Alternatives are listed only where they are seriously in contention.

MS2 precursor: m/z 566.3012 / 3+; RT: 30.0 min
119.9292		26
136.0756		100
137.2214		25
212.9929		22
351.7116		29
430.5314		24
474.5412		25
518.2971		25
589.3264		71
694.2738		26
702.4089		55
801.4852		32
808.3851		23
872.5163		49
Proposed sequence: QAYGEYLAVLAEKNK
Match confidence: 90%
Mods: none
Elemental formula: C77H121N19O24
Calculated monoisotopic mass: 1695.8832 Da
Intensity explained: 73%
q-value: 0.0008
Protein match: Transketolase (CPZ25_010840, A0A4P9CAR2)
Location: 8-22
Species: Eubacterium maltosivorans
Residues whose order the peaks leave open: Q1-L7, E12-K15
Fragment matches: imm. Y 136.0756; y6++ 351.7116; y4 518.2971; y5 589.3264; b6-H2O 694.2738; y6 702.4089; y7 801.4852; y8 872.5163

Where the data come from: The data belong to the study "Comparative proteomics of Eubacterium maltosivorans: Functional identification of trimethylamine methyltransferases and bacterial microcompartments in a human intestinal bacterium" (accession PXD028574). Organism(s): Eubacterium maltosivorans. Digestion protease: trypsin. For these measurements the instrument was Orbitrap Exploris 480 and fragmentation was done by HCD.